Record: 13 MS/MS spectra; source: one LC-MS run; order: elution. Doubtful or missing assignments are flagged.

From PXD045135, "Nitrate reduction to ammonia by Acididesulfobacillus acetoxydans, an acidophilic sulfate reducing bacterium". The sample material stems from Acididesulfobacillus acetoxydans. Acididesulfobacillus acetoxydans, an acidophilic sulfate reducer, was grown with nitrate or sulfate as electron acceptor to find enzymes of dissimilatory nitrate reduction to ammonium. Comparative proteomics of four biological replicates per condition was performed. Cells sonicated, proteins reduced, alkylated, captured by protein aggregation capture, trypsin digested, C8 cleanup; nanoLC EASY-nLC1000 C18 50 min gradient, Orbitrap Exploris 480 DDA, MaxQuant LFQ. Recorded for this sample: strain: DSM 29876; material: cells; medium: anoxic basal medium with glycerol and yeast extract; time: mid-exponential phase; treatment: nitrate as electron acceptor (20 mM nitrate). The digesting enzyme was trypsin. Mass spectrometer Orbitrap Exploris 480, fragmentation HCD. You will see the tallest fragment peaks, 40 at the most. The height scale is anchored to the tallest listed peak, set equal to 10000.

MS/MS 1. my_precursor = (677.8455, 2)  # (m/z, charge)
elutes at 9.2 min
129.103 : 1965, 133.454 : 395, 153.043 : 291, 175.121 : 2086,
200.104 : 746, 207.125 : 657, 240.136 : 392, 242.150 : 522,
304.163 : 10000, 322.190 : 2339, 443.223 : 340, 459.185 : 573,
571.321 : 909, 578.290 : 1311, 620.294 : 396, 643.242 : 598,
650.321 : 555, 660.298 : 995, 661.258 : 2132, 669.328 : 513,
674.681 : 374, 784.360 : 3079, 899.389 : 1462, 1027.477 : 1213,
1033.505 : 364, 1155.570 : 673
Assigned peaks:
* 175.121 = y1
* 200.104 = b2
* 322.190 = y2
* 571.321 = b5
* 578.290 = y9++
* 669.328 = p-NH3++
* 784.360 = y6
* 899.389 = y7
* 1027.477 = y8
* 1033.505 = b9
* 1155.570 = y9
Suggested sequence: AQKKDPYSDFR
Probability correct: 99%
Formula: C60H91N17O19; Monoisotopic mass: 1353.6677 Da; Taxon: Acididesulfobacillus acetoxydans

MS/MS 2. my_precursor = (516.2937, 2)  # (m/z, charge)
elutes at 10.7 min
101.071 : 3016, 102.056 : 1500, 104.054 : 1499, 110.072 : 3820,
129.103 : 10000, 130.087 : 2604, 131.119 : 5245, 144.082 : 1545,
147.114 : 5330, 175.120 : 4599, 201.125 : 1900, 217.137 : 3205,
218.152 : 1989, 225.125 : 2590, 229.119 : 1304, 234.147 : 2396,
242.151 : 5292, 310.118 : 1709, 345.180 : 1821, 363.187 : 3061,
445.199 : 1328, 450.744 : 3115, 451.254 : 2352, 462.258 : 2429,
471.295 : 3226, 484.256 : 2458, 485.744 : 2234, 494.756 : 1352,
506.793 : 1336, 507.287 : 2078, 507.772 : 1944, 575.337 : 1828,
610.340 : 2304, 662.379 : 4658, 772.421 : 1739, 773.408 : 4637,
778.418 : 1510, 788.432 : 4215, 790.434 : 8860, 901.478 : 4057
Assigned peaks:
* 101.071 = Q immonium
* 102.056 = E immonium
* 129.103 = y1-H2O
* 130.087 = y1-NH3
* 147.114 = y1
* 201.125 = SL internal
* 225.125 = b2-NH3
* 229.119 = VE internal
* 234.147 = y2
* 242.151 = b2
* 345.180 = y3-H2O
* 363.187 = y3
* 450.744 = y8-H2O++
* 462.258 = y4
* 507.287 = p-H2O++
* 507.772 = p-NH3++
* 575.337 = y5
* 662.379 = y6
* 772.421 = y7-H2O
* 773.408 = y7-NH3
* 790.434 = y7
* 901.478 = y8-NH3
Suggested sequence: LQQSLVESK
Probability correct: 99%
Formula: C44H78N12O16; Monoisotopic mass: 1030.5659 Da; Taxon: Acididesulfobacillus acetoxydans

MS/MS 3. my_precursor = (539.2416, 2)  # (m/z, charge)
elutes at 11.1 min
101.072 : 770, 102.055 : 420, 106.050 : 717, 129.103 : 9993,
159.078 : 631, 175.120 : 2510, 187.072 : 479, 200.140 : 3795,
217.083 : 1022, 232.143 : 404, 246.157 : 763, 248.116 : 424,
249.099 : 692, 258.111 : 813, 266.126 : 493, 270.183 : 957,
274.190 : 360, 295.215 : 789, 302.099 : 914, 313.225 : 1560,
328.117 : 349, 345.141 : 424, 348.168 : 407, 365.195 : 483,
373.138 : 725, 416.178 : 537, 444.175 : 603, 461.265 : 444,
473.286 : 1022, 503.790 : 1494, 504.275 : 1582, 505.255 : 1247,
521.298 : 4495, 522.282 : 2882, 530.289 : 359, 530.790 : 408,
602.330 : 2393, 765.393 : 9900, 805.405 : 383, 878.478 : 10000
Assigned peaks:
* 101.072 = Q immonium
* 102.055 = E immonium
* 106.050 = y1
* 159.078 = a2
* 187.072 = b2
* 217.083 = y2-H2O
* 302.099 = b3
* 345.141 = y3-H2O
* 373.138 = b4
* 416.178 = y4-H2O
* 444.175 = b5
Suggested sequence: ADDAALSAQES
Probability correct: 90%
Formula: C42H68N12O21; Monoisotopic mass: 1076.4622 Da; Taxon: Acididesulfobacillus acetoxydans
Probably mixed in: AKIYEQIGR, charge 2, m/z 539.31; its peaks: y1 175.120, b2 200.140, y2 232.143, b3 313.225, y4 473.286, y5 602.330, y6 765.393, y7 878.478

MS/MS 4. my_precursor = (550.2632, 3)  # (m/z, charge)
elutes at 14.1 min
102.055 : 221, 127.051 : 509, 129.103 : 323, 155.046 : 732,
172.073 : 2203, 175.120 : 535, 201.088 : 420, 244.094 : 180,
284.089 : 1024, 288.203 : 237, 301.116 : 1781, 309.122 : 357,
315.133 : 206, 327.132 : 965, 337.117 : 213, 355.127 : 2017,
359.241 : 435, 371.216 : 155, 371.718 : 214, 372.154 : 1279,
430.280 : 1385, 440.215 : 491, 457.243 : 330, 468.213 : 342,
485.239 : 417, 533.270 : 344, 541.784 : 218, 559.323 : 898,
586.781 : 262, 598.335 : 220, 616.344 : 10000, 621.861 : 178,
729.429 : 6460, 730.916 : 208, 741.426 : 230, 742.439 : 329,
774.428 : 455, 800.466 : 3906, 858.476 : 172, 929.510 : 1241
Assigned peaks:
* 102.055 = y1-H2O
* 129.103 = b2++
* 586.781 = b10++
Suggested sequence: KKRDDEDDLGIEDT
Probability correct: 60%
Could also be: something unlisted [40%]
Probably mixed in: GNEALGEAAIR, charge 2, m/z 550.79; its peaks: b2 172.073, y1 175.120, y2 288.203, b3 301.116, y3 359.241, b4 372.154, y4 430.280, b5 485.239, y5 559.323, y6 616.344, y7 729.429, y8 800.466, y9 929.510

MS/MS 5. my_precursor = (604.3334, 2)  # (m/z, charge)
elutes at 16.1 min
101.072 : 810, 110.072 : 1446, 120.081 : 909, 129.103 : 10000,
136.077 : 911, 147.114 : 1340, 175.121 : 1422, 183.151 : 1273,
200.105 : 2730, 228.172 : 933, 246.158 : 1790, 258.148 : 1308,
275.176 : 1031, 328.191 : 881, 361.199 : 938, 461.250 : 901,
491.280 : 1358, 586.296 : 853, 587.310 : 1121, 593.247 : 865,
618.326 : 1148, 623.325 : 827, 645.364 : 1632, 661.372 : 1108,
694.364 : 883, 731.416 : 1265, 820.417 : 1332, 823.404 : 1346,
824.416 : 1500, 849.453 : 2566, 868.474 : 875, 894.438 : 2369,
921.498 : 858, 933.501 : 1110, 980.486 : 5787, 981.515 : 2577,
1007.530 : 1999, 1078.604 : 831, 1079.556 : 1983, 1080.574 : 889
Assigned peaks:
* 101.072 = Q immonium
* 120.081 = F immonium
* 129.103 = y1-H2O
* 147.114 = y1
* 228.172 = b2
* 258.148 = y2-NH3
* 275.176 = y2
* 645.364 = y6
* 820.417 = b8
* 849.453 = y8
* 933.501 = b9
* 980.486 = y9
* 1079.556 = y10
Suggested sequence: KVMGFGAEIQK
Probability correct: 99%
Formula: C54H90N14O15S; Monoisotopic mass: 1206.6431 Da; Taxon: Acididesulfobacillus acetoxydans
Probably mixed in: AQLAEAEGVYR, charge 2, m/z 603.81; its peaks: y1 175.121, b2 200.105, y5 623.325, y6 694.364, y7 823.404, y8 894.438, y9 1007.530

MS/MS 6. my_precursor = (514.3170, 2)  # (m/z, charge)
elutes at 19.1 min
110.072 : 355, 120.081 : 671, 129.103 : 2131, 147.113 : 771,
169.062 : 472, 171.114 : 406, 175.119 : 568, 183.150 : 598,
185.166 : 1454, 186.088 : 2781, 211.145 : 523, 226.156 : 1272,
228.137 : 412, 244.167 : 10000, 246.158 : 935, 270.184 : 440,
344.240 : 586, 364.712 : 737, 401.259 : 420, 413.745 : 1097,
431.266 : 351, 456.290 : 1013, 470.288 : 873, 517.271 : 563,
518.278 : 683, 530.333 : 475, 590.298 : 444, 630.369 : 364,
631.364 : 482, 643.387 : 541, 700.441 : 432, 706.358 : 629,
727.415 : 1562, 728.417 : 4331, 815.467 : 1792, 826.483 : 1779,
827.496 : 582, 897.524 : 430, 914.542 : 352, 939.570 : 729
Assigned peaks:
* 129.103 = y1-H2O
* 147.113 = y1
* 185.166 = a2
* 431.266 = y4
* 530.333 = y5
* 700.441 = y7
* 815.467 = y8
* 914.542 = y9
Suggested sequence: IVDAVVGNLK
Probability correct: 90%
Formula: C46H82N12O14; Monoisotopic mass: 1026.6073 Da; Taxon: Acididesulfobacillus acetoxydans

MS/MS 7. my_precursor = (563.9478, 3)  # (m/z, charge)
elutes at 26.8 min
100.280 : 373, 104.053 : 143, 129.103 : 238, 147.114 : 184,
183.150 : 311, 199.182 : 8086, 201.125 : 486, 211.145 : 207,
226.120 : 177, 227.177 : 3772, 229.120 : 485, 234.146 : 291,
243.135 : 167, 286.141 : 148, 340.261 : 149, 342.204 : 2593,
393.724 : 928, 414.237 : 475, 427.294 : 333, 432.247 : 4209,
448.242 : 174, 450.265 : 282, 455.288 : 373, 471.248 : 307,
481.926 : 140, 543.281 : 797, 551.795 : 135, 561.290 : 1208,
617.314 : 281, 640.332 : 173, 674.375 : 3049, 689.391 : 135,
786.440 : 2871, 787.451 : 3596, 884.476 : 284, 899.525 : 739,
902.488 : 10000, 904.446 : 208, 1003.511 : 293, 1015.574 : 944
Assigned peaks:
* 104.053 = M immonium
* 481.926 = y12+++
* 543.281 = y9-NH3++
* 551.795 = y9++
* 617.314 = y10++
* 674.375 = y5
* 904.446 = y7
* 1003.511 = y8
Suggested sequence: MDPIMVVDDEEKIR
Probability correct: 90%
Formula: C71H120N18O25S2; Monoisotopic mass: 1688.8113 Da; Taxon: Acididesulfobacillus acetoxydans
Probably mixed in: LIDILEPTSK, charge 2, m/z 564.83; its peaks: y1 147.114, b2 227.177, y2 234.146, b3 342.204, y4 432.247, b4 455.288, y5 561.290, y8 902.488, y9 1015.574

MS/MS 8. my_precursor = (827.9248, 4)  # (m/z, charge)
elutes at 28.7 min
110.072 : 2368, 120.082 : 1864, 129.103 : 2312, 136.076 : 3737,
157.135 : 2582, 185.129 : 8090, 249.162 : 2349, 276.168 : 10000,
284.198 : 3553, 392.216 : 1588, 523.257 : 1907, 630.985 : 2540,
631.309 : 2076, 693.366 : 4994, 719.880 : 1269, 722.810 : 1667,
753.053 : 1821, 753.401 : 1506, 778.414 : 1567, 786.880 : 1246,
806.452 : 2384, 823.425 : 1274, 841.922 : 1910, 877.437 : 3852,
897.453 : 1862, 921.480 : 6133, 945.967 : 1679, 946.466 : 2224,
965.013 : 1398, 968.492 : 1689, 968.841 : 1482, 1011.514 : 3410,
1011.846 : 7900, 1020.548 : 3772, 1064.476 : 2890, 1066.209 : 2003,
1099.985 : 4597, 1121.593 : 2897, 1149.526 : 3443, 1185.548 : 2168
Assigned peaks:
* 110.072 = H immonium
* 136.076 = Y immonium
* 249.162 = a2
* 276.168 = y2
* 630.985 = y16+++
* 719.880 = y12++
* 778.414 = b13++
* 823.425 = p-H2O++++
* 841.922 = y14++
* 877.437 = y15++
* 945.967 = y16++
* 946.466 = y16++ M+1
* 968.492 = y25+++
* 1011.514 = y26+++
* 1011.846 = b26+++
Suggested sequence: LYETLLTREEAVHAEDLGQYYRVPADTR
Probability correct: 90%
Formula: C146H226N40O48; Monoisotopic mass: 3307.6473 Da; Taxon: Acididesulfobacillus acetoxydans

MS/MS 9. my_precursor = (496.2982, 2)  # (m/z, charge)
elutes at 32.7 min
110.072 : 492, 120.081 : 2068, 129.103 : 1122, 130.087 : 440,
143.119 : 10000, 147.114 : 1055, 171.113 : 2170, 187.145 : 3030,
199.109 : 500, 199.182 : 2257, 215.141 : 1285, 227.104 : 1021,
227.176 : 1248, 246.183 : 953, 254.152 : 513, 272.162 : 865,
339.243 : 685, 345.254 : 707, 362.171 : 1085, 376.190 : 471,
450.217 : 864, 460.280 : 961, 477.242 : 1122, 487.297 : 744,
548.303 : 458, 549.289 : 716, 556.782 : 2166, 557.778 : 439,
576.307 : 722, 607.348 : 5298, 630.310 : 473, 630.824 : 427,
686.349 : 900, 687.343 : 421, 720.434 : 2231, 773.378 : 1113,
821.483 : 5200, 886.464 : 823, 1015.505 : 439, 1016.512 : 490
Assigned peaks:
* 120.081 = F immonium
* 129.103 = y1-H2O
* 130.087 = y1-NH3
* 143.119 = a2
* 147.114 = y1
* 171.113 = b2
* 187.145 = IT-CO internal
* 215.141 = IT internal
* 246.183 = y2
* 254.152 = b3-H2O
* 272.162 = b3
* 345.254 = y3
* 362.171 = FDV internal
* 376.190 = IFD internal
* 460.280 = y4
* 487.297 = p-H2O++
* 607.348 = y5
* 720.434 = y6
* 821.483 = y7
Suggested sequence: GITIFDVVK
Probability correct: 99%
Formula: C47H78N10O13; Monoisotopic mass: 990.5750 Da; Taxon: Acididesulfobacillus acetoxydans
Probably mixed in: LLFPELSHVMGSR, charge 3, m/z 495.94; its peaks: b2 227.176, y4 450.217, y6 686.349, y7 773.378, y8 886.464, y9 1015.505

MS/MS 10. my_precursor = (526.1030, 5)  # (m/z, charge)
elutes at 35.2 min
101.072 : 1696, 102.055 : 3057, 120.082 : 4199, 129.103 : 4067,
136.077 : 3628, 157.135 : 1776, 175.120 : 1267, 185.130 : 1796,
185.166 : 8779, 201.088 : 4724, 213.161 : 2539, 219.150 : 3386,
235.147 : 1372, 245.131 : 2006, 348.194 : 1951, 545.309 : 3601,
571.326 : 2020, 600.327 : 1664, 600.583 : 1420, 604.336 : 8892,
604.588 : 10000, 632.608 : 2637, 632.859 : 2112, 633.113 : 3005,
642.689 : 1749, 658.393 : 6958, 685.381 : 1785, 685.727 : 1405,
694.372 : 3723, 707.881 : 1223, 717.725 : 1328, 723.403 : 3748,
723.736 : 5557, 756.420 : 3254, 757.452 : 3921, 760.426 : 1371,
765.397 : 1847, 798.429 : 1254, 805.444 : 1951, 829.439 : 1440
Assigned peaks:
* 101.072 = Q immonium
* 102.055 = E immonium
* 120.082 = F immonium
* 175.120 = y1
* 185.166 = a2
* 213.161 = b2
* 545.309 = y4
* 642.689 = y16+++
* 658.393 = y5
* 685.381 = y17+++
* 723.403 = y18+++
* 723.736 = y18+++ M+1
* 756.420 = y19+++
* 757.452 = y6
* 805.444 = y20+++
Suggested sequence: VIFVNKLDRENANLDKVLEQLR
Probability correct: 90%
Formula: C116H196N34O35; Monoisotopic mass: 2625.4602 Da; Taxon: Acididesulfobacillus acetoxydans

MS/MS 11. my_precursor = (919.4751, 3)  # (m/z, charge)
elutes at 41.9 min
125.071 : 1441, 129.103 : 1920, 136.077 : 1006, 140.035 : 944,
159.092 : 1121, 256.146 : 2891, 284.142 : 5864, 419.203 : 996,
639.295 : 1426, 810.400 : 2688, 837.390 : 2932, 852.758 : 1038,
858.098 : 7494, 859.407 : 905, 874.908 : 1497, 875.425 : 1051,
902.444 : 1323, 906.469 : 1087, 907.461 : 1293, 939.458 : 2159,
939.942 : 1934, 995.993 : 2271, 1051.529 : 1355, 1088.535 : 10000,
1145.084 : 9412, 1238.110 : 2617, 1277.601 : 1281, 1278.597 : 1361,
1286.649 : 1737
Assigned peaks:
* 136.077 = Y immonium
* 159.092 = W immonium
* 256.146 = PW-CO internal
* 284.142 = PW internal
* 810.400 = y12++
* 858.098 = y20+++
* 874.908 = y13++
* 906.469 = y7
* 939.458 = y14++
* 995.993 = y15++
* 1088.535 = y17++
* 1145.084 = y18++
* 1238.110 = y19++
* 1277.601 = y10
* 1278.597 = y10 M+1
* 1286.649 = y20++
Suggested sequence: LAPWLGQLEEWRQENPLTYEQR
Probability correct: 90%
Formula: C125H186N34O37; Monoisotopic mass: 2755.3718 Da; Taxon: Acididesulfobacillus acetoxydans

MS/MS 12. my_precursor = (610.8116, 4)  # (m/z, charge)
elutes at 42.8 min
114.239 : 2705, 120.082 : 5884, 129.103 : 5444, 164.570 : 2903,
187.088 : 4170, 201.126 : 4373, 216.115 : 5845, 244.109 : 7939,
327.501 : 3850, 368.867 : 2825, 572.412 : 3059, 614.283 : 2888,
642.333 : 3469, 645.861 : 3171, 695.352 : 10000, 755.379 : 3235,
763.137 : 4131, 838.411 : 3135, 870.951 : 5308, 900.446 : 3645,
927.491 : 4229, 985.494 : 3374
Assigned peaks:
* 120.082 = F immonium
* 216.115 = a2
* 244.109 = b2
* 642.333 = y10++
* 695.352 = y17+++
* 755.379 = y12-NH3++
* 838.411 = y6
* 870.951 = y14++
* 927.491 = y15++
Suggested sequence: GWIDDIDVDKIGKFEEEYLR
Probability correct: 90%
Formula: C111H166N26O36; Monoisotopic mass: 2439.1958 Da; Taxon: Acididesulfobacillus acetoxydans

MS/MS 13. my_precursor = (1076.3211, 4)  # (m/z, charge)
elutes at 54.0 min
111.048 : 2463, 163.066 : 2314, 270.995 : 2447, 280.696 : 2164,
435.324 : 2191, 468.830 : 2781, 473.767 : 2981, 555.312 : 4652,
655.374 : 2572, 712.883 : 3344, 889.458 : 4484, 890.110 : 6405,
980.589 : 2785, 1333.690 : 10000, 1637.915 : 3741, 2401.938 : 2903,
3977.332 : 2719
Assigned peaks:
* 555.312 = b10++
* 655.374 = b12++
* 712.883 = b13++
* 889.458 = y24+++
* 980.589 = b9
* 1333.690 = y24++
Suggested sequence: VVNRPVIAMEVTDIVPPWNEAIKAQFGDVLDNPAAWAQK
Probability correct: 60%
Could also be: something unlisted [40%]